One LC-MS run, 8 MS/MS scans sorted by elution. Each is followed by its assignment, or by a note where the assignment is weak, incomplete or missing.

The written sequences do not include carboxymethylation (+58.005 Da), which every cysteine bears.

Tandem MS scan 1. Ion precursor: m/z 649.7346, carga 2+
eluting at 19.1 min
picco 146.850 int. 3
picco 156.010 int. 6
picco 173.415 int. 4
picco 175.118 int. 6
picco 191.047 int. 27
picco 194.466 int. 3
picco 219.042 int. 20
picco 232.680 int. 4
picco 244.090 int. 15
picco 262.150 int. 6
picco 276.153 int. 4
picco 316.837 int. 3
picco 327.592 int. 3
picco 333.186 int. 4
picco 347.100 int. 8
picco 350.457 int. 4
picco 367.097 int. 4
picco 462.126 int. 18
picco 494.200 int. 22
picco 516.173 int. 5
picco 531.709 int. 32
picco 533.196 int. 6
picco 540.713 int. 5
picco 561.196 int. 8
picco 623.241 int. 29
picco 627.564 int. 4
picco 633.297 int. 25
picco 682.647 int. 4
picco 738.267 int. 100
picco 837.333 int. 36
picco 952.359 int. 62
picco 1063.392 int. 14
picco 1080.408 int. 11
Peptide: GCQDVDECASR, high
Share of listed intensity explained: 83%
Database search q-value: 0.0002
Observed mass: 1297.455 Da
Annotated peaks: 175.12 [y1], 191.05 [a2], 219.04 [b2], 244.09 [int. QD], 262.15 [y2], 333.19 [y3], 347.10 [b3], 462.13 [b4], 494.20 [y4], 531.71 [y9-H2O^2], 533.20 [a5], 540.71 [y9^2], 561.20 [b5], 623.24 [y5], 738.27 [y6], 837.33 [y7], 952.36 [y8], 1063.39 [y9-NH3]

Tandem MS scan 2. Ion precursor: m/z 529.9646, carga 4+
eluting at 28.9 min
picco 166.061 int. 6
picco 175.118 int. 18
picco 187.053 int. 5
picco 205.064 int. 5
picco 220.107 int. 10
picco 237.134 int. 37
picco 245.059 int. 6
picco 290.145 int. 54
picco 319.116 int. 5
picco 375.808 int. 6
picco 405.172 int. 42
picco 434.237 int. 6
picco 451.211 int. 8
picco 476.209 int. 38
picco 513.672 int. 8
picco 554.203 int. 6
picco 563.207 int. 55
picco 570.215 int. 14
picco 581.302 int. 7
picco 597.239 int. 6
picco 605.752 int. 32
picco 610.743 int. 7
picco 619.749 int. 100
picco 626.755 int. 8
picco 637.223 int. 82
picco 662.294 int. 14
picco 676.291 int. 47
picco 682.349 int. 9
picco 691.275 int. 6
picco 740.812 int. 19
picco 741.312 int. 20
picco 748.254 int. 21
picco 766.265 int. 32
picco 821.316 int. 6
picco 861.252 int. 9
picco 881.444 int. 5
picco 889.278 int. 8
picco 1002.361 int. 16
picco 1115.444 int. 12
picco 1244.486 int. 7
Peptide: VHKECCHGDLLECADDR, high
Share of listed intensity explained: 74%
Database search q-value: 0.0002
Observed mass: 2115.829 Da
Annotated peaks: 175.12 [y1], 237.13 [b2], 290.15 [y2], 319.12 [y5^2], 375.81 [b9^3], 405.17 [y3], 476.21 [y4], 554.20 [b9-H2O^2], 563.21 [b9^2], 610.74 [b10-H2O^2], 619.75 [b10^2], 637.22 [y5], 676.29 [b11^2], 740.81 [b12^2], 741.31 [b12^2 isotope], 748.25 [y6-H2O], 766.27 [y6], 821.32 [b13^2]

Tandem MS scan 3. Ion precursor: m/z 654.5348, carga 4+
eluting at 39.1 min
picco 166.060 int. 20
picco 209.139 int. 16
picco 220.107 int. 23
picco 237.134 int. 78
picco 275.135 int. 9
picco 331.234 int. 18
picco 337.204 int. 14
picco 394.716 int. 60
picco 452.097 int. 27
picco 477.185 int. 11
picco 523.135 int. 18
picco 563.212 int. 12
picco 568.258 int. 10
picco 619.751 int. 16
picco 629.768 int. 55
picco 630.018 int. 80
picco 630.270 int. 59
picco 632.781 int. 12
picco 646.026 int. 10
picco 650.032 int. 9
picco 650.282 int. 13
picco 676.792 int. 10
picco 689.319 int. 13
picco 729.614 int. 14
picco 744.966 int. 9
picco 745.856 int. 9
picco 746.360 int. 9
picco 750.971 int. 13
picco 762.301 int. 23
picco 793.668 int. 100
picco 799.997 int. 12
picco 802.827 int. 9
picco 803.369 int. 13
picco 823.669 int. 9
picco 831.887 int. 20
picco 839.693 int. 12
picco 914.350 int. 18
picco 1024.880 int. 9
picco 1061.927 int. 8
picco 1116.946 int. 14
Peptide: VHKECCHGDLLECADDRADLAK, high
Share of listed intensity explained: 80%
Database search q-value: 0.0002
Observed mass: 2614.110 Da
Annotated peaks: 209.14 [a2], 237.13 [b2], 331.23 [y3], 337.20 [y6^2], 394.72 [y7^2], 477.19 [b7^2], 563.21 [b9^2], 568.26 [y10^2], 619.75 [b10^2], 629.77 [y21^4], 630.02 [y21^4 isotope], 630.27 [y21^4 2nd isotope], 632.78 [y11^2], 650.03 [prec-H2O^4], 650.28 [prec-NH3^4], 689.32 [y12^2], 745.86 [y13^2], 746.36 [y13^2 isotope], 750.97 [y19^3], 762.30 [b19^3], 793.67 [y20^3], 800.00 [b20^3], 803.37 [y14^2], 823.67 [b21^3], 831.89 [y15^2], 914.35 [b15^2], 1116.95 [y19-H2O^2]

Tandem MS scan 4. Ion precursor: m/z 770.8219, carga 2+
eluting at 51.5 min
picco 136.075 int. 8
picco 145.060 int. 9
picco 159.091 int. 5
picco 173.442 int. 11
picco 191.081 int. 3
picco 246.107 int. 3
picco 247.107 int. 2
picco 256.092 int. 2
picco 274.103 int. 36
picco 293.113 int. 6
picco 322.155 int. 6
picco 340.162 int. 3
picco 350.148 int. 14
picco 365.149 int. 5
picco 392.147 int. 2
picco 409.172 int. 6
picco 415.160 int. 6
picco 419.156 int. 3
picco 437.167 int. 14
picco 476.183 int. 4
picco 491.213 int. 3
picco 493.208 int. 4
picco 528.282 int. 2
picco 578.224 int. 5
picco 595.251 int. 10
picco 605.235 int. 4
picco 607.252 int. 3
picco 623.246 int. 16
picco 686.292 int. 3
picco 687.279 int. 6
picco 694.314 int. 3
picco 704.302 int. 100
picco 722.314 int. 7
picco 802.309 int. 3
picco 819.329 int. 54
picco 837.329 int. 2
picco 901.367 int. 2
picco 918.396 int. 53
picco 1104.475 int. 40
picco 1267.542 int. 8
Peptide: SGEYWVDPNQGCK, high
Share of listed intensity explained: 91%
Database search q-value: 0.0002
Observed mass: 1539.629 Da
Annotated peaks: 136.08 [Imm-Y], 145.06 [b2], 159.09 [Imm-W], 246.11 [a3], 256.09 [b3-H2O], 274.10 [b3], 293.11 [int. EY], 322.16 [int. YW-CO], 340.16 [int. PNQ], 350.15 [int. YW], 365.15 [y3], 409.17 [a4], 419.16 [b4-H2O], 437.17 [b4], 476.18 [y4-NH3], 493.21 [y4], 595.25 [a5], 605.24 [b5-H2O], 607.25 [y5], 623.25 [b5], 687.28 [y6-NH3], 704.30 [y6], 722.31 [b6], 802.31 [y7-NH3], 819.33 [y7], 901.37 [y8-NH3], 918.40 [y8], 1104.48 [y9], 1267.54 [y10]

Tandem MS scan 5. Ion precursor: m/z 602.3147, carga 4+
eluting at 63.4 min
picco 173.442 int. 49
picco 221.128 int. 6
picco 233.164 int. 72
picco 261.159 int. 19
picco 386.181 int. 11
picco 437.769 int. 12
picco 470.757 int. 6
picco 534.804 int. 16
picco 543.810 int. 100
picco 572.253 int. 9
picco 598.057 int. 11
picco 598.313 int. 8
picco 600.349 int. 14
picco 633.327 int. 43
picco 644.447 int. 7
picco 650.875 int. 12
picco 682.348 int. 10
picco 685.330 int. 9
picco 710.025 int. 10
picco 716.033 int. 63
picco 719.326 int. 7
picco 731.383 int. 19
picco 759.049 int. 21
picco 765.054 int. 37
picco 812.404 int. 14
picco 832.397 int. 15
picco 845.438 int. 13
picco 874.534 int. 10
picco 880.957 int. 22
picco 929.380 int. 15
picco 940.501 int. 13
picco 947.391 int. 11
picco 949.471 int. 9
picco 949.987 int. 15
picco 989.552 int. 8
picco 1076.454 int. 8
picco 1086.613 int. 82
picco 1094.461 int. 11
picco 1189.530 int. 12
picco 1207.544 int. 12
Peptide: LFTFHADICTLPDTEKQIKK, high
Share of listed intensity explained: 74%
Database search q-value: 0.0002
Observed mass: 2405.230 Da
Annotated peaks: 233.16 [a2], 261.16 [b2], 386.18 [int. TFH], 437.77 [y7^2], 534.80 [y9-H2O^2], 543.81 [y9^2], 598.06 [prec-NH3^4], 600.35 [y10^2], 633.33 [y16^3], 644.45 [y5], 650.88 [y11^2], 682.35 [y17^3], 716.03 [y18^3], 731.38 [y12^2], 765.05 [y19^3], 832.40 [b7], 845.44 [y14^2], 874.53 [y7], 880.96 [y15^2], 989.55 [y8], 1086.61 [y9], 1189.53 [b10-H2O], 1207.54 [b10]

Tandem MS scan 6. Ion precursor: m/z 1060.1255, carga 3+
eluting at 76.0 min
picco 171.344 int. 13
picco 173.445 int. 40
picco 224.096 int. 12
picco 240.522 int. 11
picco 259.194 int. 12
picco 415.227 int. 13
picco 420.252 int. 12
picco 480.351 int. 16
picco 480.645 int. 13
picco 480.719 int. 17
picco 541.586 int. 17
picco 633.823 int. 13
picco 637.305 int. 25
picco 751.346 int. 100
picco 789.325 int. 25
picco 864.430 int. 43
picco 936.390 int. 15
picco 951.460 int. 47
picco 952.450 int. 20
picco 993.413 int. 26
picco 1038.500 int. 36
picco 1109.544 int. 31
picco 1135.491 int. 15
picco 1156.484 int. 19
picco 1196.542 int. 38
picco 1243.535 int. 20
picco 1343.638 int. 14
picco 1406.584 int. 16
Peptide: VCGRGGGGSFGYSYGGGSGGGFSASSLGGGFGGGSR, fairly high
Share of listed intensity explained: 67%
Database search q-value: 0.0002
Observed mass: 3177.355 Da
Annotated peaks: 637.31 [y7], 751.35 [y9], 789.33 [b9], 864.43 [y10], 936.39 [b10], 951.46 [y11], 993.41 [b11], 1038.50 [y12], 1109.54 [y13], 1156.48 [b12], 1196.54 [y14], 1243.54 [b13], 1343.64 [y15], 1406.58 [b14]

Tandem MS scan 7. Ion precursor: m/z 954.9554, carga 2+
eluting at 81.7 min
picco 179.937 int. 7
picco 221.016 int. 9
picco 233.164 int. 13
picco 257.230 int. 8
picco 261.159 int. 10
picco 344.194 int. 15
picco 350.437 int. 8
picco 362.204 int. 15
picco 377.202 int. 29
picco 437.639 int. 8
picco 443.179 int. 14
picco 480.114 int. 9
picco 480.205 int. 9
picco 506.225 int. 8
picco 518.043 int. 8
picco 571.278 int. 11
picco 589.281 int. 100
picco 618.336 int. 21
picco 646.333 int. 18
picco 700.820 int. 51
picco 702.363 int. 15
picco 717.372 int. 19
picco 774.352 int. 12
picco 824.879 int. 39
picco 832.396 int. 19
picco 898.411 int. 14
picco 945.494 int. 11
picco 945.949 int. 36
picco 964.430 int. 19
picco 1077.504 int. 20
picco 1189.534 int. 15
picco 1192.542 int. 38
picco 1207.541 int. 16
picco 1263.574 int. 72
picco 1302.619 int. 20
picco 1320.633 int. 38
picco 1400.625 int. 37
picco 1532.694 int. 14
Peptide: LFTFHADICTLPDTEK, high
Share of listed intensity explained: 91%
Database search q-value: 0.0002
Observed mass: 1907.896 Da
Annotated peaks: 233.16 [a2], 261.16 [b2], 344.19 [b3-H2O], 362.20 [b3], 377.20 [y3], 443.18 [int. PDTE], 571.28 [y5-H2O], 589.28 [y5], 618.34 [a5], 646.33 [b5], 700.82 [y12^2], 702.36 [y6], 717.37 [b6], 774.35 [y13^2], 824.88 [y14^2], 832.40 [b7], 898.41 [y15^2], 945.49 [b8], 945.95 [prec-H2O^2], 964.43 [y8], 1077.50 [y9], 1189.53 [b10-H2O], 1192.54 [y10], 1207.54 [b10], 1263.57 [y11], 1302.62 [b11-H2O], 1320.63 [b11], 1400.63 [y12], 1532.69 [b13]

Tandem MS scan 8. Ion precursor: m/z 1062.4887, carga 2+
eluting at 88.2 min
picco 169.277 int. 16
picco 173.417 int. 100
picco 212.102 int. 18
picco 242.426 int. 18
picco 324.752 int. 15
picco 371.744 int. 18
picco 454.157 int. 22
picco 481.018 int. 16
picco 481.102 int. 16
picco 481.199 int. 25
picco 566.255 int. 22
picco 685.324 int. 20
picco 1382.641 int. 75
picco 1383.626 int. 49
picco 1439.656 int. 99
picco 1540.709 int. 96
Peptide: NPDGSITGPWCYTTSPTLR, low
Observed mass: 2122.963 Da
Annotated peaks: 212.10 [b2], 454.16 [b5-NH3], 566.26 [b6-H2O], 1382.64 [y11], 1439.66 [y12], 1540.71 [y13]

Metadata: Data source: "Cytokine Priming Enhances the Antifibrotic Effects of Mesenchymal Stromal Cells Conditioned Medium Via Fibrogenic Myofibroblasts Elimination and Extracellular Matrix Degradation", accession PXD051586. Sample origin: Homo sapiens. The study tests whether conditioned medium from human adipose-derived mesenchymal stromal cells promotes fibrosis resolution in vitro, and whether cytokine priming of the cells enhances this effect. The secreted proteome of resting and cytokine-primed stromal cell conditioned medium from four donors was profiled by label-free LC-MS/MS. Sample conditions: strain: adipose-derived mesenchymal stromal cells; material: conditioned medium; treatment: none (resting); extract: proteins retained on 3 kDa filter. Peptides were generated by digestion with trypsin. Instrument = Orbitrap Fusion.